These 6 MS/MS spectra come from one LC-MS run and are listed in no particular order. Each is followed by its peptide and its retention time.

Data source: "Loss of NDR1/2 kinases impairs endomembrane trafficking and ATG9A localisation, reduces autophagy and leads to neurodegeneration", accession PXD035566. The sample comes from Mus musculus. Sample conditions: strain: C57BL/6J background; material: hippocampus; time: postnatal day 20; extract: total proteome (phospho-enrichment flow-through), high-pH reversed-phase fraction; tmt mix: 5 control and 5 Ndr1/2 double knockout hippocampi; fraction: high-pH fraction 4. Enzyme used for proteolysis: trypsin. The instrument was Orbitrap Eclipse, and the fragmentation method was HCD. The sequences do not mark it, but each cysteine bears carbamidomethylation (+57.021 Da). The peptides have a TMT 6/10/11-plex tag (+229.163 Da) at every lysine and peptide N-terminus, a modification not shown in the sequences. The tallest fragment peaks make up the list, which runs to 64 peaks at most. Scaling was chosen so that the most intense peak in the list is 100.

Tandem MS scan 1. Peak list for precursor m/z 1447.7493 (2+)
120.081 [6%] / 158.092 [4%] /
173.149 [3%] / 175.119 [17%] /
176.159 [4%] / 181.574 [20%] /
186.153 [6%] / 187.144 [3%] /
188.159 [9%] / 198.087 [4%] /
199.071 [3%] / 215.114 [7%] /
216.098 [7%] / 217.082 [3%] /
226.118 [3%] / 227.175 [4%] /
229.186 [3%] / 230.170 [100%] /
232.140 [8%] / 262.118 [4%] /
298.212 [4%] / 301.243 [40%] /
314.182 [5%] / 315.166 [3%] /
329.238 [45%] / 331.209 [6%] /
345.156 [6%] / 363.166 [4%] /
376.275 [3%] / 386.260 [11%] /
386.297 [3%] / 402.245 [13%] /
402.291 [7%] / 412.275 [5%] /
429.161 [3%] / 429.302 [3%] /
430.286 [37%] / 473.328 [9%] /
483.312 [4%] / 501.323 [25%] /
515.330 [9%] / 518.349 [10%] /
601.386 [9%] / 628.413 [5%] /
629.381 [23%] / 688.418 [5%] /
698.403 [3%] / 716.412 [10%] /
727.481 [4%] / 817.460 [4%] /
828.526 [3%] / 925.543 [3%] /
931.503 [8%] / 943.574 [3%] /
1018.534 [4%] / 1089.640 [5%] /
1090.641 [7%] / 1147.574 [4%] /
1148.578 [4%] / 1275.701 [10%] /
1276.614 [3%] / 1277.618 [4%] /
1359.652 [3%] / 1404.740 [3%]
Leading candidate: VTAQSTNSEETIEGEFNTVLLAVGR - almost certain, 99%
Interpreted peaks:
120.081 [6%] = Imm-F / 158.092 [4%] = y(1)-NH3 /
173.149 [3%] = ? / 175.119 [17%] = y(1) /
176.159 [4%] = ? / 181.574 [20%] = ? /
186.153 [6%] = ? / 187.144 [3%] = ? /
188.159 [9%] = ? / 198.087 [4%] = int(QS-H2O) /
199.071 [3%] = int(SE-H2O) / 215.114 [7%] = y(2)-NH3 /
216.098 [7%] = int(QS) / 217.082 [3%] = int(SE) /
226.118 [3%] = ? / 227.175 [4%] = int(LL) /
229.186 [3%] = ? / 230.170 [100%] = whole tag /
232.140 [8%] = y(2) / 262.118 [4%] = int(FN) /
298.212 [4%] = int(LLA) / 301.243 [40%] = a(1) /
314.182 [5%] = y(3)-NH3 / 315.166 [3%] = int(NTV) /
329.238 [45%] = b(1) / 331.209 [6%] = y(3) /
345.156 [6%] = int(FNT-H2O) / 363.166 [4%] = int(FNT) /
376.275 [3%] = ? / 386.260 [11%] = ? /
386.297 [3%] = ? / 402.245 [13%] = y(4) /
402.291 [7%] = a(2) / 412.275 [5%] = b(2)-H2O /
429.161 [3%] = ? / 429.302 [3%] = ? /
430.286 [37%] = b(2) / 473.328 [9%] = a(3) /
483.312 [4%] = b(3)-H2O / 501.323 [25%] = b(3) /
515.330 [9%] = y(5) / 518.349 [10%] = ? /
601.386 [9%] = a(4) / 628.413 [5%] = y(6) /
629.381 [23%] = b(4) / 688.418 [5%] = a(5) /
698.403 [3%] = b(5)-H2O / 716.412 [10%] = b(5) /
727.481 [4%] = y(7) / 817.460 [4%] = b(6) /
828.526 [3%] = y(8) / 925.543 [3%] = y(9)-NH3 /
931.503 [8%] = b(7) / 943.574 [3%] = ? /
1018.534 [4%] = b(8) / 1089.640 [5%] = y(10) /
1090.641 [7%] = y(10) iso1 / 1147.574 [4%] = b(9) /
1148.578 [4%] = b(9) iso1 / 1275.701 [10%] = y(12) /
1276.614 [3%] = b(10) / 1277.618 [4%] = b(10) iso1 /
1359.652 [3%] = b(11)-H2O / 1404.740 [3%] = y(13)
RT: 161.1 min

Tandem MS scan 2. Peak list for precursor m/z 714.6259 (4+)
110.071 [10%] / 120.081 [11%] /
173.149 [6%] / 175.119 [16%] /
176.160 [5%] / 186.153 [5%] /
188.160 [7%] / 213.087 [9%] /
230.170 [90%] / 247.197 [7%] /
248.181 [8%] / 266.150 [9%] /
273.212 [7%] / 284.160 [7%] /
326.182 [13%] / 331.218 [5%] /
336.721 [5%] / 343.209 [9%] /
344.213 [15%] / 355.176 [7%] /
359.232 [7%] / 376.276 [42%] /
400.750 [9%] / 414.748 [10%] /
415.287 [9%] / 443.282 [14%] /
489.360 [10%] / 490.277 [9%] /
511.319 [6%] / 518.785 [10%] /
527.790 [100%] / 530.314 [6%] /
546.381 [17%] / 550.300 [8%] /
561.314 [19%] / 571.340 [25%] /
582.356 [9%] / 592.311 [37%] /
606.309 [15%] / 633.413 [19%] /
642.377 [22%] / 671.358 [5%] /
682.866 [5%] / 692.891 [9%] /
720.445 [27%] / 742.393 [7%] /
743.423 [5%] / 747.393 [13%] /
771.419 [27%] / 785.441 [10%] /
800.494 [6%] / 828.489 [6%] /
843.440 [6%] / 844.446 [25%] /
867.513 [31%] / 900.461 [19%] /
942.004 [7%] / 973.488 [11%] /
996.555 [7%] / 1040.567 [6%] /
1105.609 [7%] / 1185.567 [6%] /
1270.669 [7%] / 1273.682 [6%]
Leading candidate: RAAATQPDGKDTPDEPWAFPAR - almost certain, 99%
Interpreted peaks:
110.071 [10%] = ? / 120.081 [11%] = Imm-F /
173.149 [6%] = ? / 175.119 [16%] = y(1) /
176.160 [5%] = ? / 186.153 [5%] = ? /
188.160 [7%] = ? / 213.087 [9%] = ? /
230.170 [90%] = whole tag / 247.197 [7%] = ? /
248.181 [8%] = ? / 266.150 [9%] = ? /
273.212 [7%] = ? / 284.160 [7%] = ? /
326.182 [13%] = y(3)-NH3 / 331.218 [5%] = ? /
336.721 [5%] = ? / 343.209 [9%] = y(3) /
344.213 [15%] = ? / 355.176 [7%] = int(PWA) /
359.232 [7%] = ? / 376.276 [42%] = ? /
400.750 [9%] = ? / 414.748 [10%] = b(6)(2+) /
415.287 [9%] = ? / 443.282 [14%] = ? /
489.360 [10%] = ? / 490.277 [9%] = y(4) /
511.319 [6%] = b(3)-NH3 / 518.785 [10%] = ? /
527.790 [100%] = ? / 530.314 [6%] = int(DGK) /
546.381 [17%] = ? / 550.300 [8%] = ? /
561.314 [19%] = y(5) / 571.340 [25%] = ? /
582.356 [9%] = b(4)-NH3 / 592.311 [37%] = ? /
606.309 [15%] = ? / 633.413 [19%] = ? /
642.377 [22%] = ? / 671.358 [5%] = b(15)(3+) /
682.866 [5%] = ? / 692.891 [9%] = ? /
720.445 [27%] = ? / 742.393 [7%] = int(PDGKD) /
743.423 [5%] = ? / 747.393 [13%] = y(6) /
771.419 [27%] = ? / 785.441 [10%] = b(11)(2+) /
800.494 [6%] = a(6) / 828.489 [6%] = b(6) /
843.440 [6%] = int(PDGKDT) / 844.446 [25%] = y(7) /
867.513 [31%] = ? / 900.461 [19%] = ? /
942.004 [7%] = b(14)(2+) / 973.488 [11%] = y(8) /
996.555 [7%] = ? / 1040.567 [6%] = b(8) /
1105.609 [7%] = ? / 1185.567 [6%] = y(10) /
1270.669 [7%] = ? / 1273.682 [6%] = ?
RT: 68.7 min

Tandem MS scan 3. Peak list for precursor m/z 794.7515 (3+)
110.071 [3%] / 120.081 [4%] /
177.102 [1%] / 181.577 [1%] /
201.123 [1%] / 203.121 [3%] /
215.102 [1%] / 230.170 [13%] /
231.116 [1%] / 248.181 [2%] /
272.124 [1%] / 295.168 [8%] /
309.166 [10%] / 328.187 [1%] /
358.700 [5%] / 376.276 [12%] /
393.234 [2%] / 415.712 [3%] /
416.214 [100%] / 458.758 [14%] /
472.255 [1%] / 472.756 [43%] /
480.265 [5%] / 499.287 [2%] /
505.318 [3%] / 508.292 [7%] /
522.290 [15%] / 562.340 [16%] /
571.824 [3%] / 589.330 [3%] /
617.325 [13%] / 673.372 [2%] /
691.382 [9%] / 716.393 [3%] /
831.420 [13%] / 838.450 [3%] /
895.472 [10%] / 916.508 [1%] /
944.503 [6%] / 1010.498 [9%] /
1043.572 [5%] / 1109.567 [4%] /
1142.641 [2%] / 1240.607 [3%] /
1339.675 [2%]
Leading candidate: YSHVDLVVMVDGFEGEK - almost certain, 99%
Interpreted peaks:
110.071 [3%] = Imm-H / 120.081 [4%] = Imm-F /
177.102 [1%] = ? / 181.577 [1%] = ? /
201.123 [1%] = ? / 203.121 [3%] = int(VM-CO) /
215.102 [1%] = int(VD) / 230.170 [13%] = whole tag /
231.116 [1%] = int(VM) / 248.181 [2%] = ? /
272.124 [1%] = int(VDG) / 295.168 [8%] = ? /
309.166 [10%] = b(3)(2+) / 328.187 [1%] = int(VDL) /
358.700 [5%] = b(4)(2+) / 376.276 [12%] = y(1) /
393.234 [2%] = b(1) / 415.712 [3%] = ? /
416.214 [100%] = b(5)(2+) / 458.758 [14%] = ? /
472.255 [1%] = ? / 472.756 [43%] = b(6)(2+) /
480.265 [5%] = b(2) / 499.287 [2%] = ? /
505.318 [3%] = y(2) / 508.292 [7%] = ? /
522.290 [15%] = b(7)(2+) / 562.340 [16%] = y(3) /
571.824 [3%] = b(8)(2+) / 589.330 [3%] = a(3) /
617.325 [13%] = b(3) / 673.372 [2%] = y(4)-H2O /
691.382 [9%] = y(4) / 716.393 [3%] = b(4) /
831.420 [13%] = b(5) / 838.450 [3%] = y(5) /
895.472 [10%] = y(6) / 916.508 [1%] = a(6) /
944.503 [6%] = b(6) / 1010.498 [9%] = y(7) /
1043.572 [5%] = b(7) / 1109.567 [4%] = y(8) /
1142.641 [2%] = b(8) / 1240.607 [3%] = y(9) /
1339.675 [2%] = y(10)
RT: 124.0 min

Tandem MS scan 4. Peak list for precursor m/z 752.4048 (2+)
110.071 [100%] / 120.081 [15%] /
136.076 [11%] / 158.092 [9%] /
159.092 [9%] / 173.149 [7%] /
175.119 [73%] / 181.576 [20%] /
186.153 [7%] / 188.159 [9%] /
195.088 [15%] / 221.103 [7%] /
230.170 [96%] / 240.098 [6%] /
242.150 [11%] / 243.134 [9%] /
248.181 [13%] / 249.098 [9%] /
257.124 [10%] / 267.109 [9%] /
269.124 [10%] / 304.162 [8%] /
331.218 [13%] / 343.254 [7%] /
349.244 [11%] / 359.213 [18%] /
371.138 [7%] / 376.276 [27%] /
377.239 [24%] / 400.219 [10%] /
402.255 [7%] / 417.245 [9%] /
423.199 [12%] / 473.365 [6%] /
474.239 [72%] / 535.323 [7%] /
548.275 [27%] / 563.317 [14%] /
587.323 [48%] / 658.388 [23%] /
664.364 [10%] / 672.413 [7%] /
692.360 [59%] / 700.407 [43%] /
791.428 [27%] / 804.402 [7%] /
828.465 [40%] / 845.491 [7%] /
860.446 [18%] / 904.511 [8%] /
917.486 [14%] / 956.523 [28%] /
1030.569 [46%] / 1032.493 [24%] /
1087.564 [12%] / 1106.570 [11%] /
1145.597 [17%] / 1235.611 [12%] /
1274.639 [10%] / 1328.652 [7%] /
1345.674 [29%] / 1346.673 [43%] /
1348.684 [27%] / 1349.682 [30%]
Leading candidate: EDLLQQMLER - almost certain, 99%
Interpreted peaks:
110.071 [100%] = ? / 120.081 [15%] = ? /
136.076 [11%] = ? / 158.092 [9%] = y(1)-NH3 /
159.092 [9%] = ? / 173.149 [7%] = ? /
175.119 [73%] = y(1) / 181.576 [20%] = ? /
186.153 [7%] = ? / 188.159 [9%] = ? /
195.088 [15%] = ? / 221.103 [7%] = ? /
230.170 [96%] = whole tag / 240.098 [6%] = ? /
242.150 [11%] = ? / 243.134 [9%] = ? /
248.181 [13%] = ? / 249.098 [9%] = ? /
257.124 [10%] = ? / 267.109 [9%] = ? /
269.124 [10%] = ? / 304.162 [8%] = y(2) /
331.218 [13%] = a(1) / 343.254 [7%] = ? /
349.244 [11%] = ? / 359.213 [18%] = b(1) /
371.138 [7%] = ? / 376.276 [27%] = ? /
377.239 [24%] = ? / 400.219 [10%] = y(3)-NH3 /
402.255 [7%] = ? / 417.245 [9%] = y(3) /
423.199 [12%] = ? / 473.365 [6%] = ? /
474.239 [72%] = b(2) / 535.323 [7%] = ? /
548.275 [27%] = ? / 563.317 [14%] = ? /
587.323 [48%] = b(3) / 658.388 [23%] = ? /
664.364 [10%] = ? / 672.413 [7%] = a(4) /
692.360 [59%] = ? / 700.407 [43%] = b(4) /
791.428 [27%] = ? / 804.402 [7%] = y(6) /
828.465 [40%] = b(5) / 845.491 [7%] = ? /
860.446 [18%] = ? / 904.511 [8%] = ? /
917.486 [14%] = y(7) / 956.523 [28%] = b(6) /
1030.569 [46%] = y(8) / 1032.493 [24%] = ? /
1087.564 [12%] = b(7) / 1106.570 [11%] = ? /
1145.597 [17%] = y(9) / 1235.611 [12%] = ? /
1274.639 [10%] = ? / 1328.652 [7%] = ? /
1345.674 [29%] = ? / 1346.673 [43%] = ? /
1348.684 [27%] = ? / 1349.682 [30%] = ?
RT: 129.4 min

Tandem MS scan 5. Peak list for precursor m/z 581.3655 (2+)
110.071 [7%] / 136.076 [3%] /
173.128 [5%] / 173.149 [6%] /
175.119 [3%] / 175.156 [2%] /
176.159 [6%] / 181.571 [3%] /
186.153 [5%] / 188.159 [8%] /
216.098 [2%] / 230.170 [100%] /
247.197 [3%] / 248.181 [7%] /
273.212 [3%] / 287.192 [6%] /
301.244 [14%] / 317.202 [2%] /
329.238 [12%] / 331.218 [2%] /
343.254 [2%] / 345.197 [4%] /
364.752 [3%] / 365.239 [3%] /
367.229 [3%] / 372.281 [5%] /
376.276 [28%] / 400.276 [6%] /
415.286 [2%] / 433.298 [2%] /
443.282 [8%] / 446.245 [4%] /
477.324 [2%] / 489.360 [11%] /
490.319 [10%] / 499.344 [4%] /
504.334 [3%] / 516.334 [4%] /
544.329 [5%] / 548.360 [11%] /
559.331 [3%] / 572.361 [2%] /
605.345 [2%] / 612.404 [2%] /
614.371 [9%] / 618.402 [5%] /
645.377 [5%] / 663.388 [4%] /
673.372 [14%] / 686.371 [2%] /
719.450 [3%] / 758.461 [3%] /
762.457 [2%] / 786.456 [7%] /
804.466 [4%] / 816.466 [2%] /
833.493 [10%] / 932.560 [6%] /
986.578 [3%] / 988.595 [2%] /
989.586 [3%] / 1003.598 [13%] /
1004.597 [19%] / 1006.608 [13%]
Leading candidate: VASGELK - highly likely, 95%
Interpreted peaks:
110.071 [7%] = ? / 136.076 [3%] = ? /
173.128 [5%] = ? / 173.149 [6%] = ? /
175.119 [3%] = ? / 175.156 [2%] = ? /
176.159 [6%] = ? / 181.571 [3%] = ? /
186.153 [5%] = ? / 188.159 [8%] = ? /
216.098 [2%] = int(ASG) / 230.170 [100%] = whole tag /
247.197 [3%] = ? / 248.181 [7%] = ? /
273.212 [3%] = ? / 287.192 [6%] = ? /
301.244 [14%] = a(1) / 317.202 [2%] = ? /
329.238 [12%] = b(1) / 331.218 [2%] = ? /
343.254 [2%] = ? / 345.197 [4%] = ? /
364.752 [3%] = ? / 365.239 [3%] = ? /
367.229 [3%] = ? / 372.281 [5%] = a(2) /
376.276 [28%] = y(1) / 400.276 [6%] = b(2) /
415.286 [2%] = ? / 433.298 [2%] = ? /
443.282 [8%] = ? / 446.245 [4%] = ? /
477.324 [2%] = ? / 489.360 [11%] = y(2) /
490.319 [10%] = ? / 499.344 [4%] = ? /
504.334 [3%] = ? / 516.334 [4%] = a(4) /
544.329 [5%] = b(4) / 548.360 [11%] = ? /
559.331 [3%] = ? / 572.361 [2%] = prec-H2O(2+) /
605.345 [2%] = ? / 612.404 [2%] = ? /
614.371 [9%] = ? / 618.402 [5%] = y(3) /
645.377 [5%] = a(5) / 663.388 [4%] = ? /
673.372 [14%] = b(5) / 686.371 [2%] = ? /
719.450 [3%] = ? / 758.461 [3%] = a(6) /
762.457 [2%] = y(5) / 786.456 [7%] = b(6) /
804.466 [4%] = ? / 816.466 [2%] = y(6)-NH3 /
833.493 [10%] = y(6) / 932.560 [6%] = ? /
986.578 [3%] = ? / 988.595 [2%] = ? /
989.586 [3%] = ? / 1003.598 [13%] = ? /
1004.597 [19%] = ? / 1006.608 [13%] = ?
RT: 50.0 min

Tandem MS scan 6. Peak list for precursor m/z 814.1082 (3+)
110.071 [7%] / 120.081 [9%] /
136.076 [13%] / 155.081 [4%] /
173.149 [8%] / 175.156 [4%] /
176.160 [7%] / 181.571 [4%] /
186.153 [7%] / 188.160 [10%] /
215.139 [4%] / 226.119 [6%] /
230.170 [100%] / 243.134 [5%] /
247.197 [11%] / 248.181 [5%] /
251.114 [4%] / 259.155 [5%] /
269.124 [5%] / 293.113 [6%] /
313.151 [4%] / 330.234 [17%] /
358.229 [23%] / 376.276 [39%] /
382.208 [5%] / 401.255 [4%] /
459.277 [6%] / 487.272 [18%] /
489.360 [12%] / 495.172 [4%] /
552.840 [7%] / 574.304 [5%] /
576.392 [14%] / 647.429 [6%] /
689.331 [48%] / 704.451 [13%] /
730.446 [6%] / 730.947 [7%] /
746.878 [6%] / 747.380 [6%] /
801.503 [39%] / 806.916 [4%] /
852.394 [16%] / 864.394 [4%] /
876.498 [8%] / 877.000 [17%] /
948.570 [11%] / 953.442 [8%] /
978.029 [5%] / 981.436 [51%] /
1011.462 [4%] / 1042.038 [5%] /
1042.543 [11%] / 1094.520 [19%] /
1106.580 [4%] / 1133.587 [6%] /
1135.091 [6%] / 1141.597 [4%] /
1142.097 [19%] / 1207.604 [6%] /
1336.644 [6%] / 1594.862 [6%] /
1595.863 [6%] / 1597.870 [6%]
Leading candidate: QESDYEILERFPGASLK - almost certain, 99%
Interpreted peaks:
110.071 [7%] = ? / 120.081 [9%] = Imm-F /
136.076 [13%] = Imm-Y / 155.081 [4%] = int(PG) /
173.149 [8%] = ? / 175.156 [4%] = ? /
176.160 [7%] = ? / 181.571 [4%] = ? /
186.153 [7%] = ? / 188.160 [10%] = ? /
215.139 [4%] = int(EI-CO) / 226.119 [6%] = int(PGA) /
230.170 [100%] = whole tag / 243.134 [5%] = int(EI) /
247.197 [11%] = ? / 248.181 [5%] = ? /
251.114 [4%] = ? / 259.155 [5%] = ? /
269.124 [5%] = ? / 293.113 [6%] = int(YE) /
313.151 [4%] = int(PGAS) / 330.234 [17%] = a(1) /
358.229 [23%] = b(1) / 376.276 [39%] = y(1) /
382.208 [5%] = ? / 401.255 [4%] = y(6)(2+) /
459.277 [6%] = a(2) / 487.272 [18%] = b(2) /
489.360 [12%] = y(2) / 495.172 [4%] = int(ESDY) /
552.840 [7%] = y(8)(2+) / 574.304 [5%] = b(3) /
576.392 [14%] = y(3) / 647.429 [6%] = y(4) /
689.331 [48%] = b(4) / 704.451 [13%] = y(5) /
730.446 [6%] = y(11)(2+) / 730.947 [7%] = y(11)(2+) iso1 /
746.878 [6%] = b(10)(2+) / 747.380 [6%] = b(10)(2+) iso1 /
801.503 [39%] = y(6) / 806.916 [4%] = ? /
852.394 [16%] = b(5) / 864.394 [4%] = ? /
876.498 [8%] = y(13)(2+) / 877.000 [17%] = y(13)(2+) iso1 /
948.570 [11%] = y(7) / 953.442 [8%] = a(6) /
978.029 [5%] = ? / 981.436 [51%] = b(6) /
1011.462 [4%] = ? / 1042.038 [5%] = ? /
1042.543 [11%] = ? / 1094.520 [19%] = b(7) /
1106.580 [4%] = ? / 1133.587 [6%] = ? /
1135.091 [6%] = ? / 1141.597 [4%] = ? /
1142.097 [19%] = ? / 1207.604 [6%] = b(8) /
1336.644 [6%] = b(9) / 1594.862 [6%] = ? /
1595.863 [6%] = ? / 1597.870 [6%] = ?
RT: 112.3 min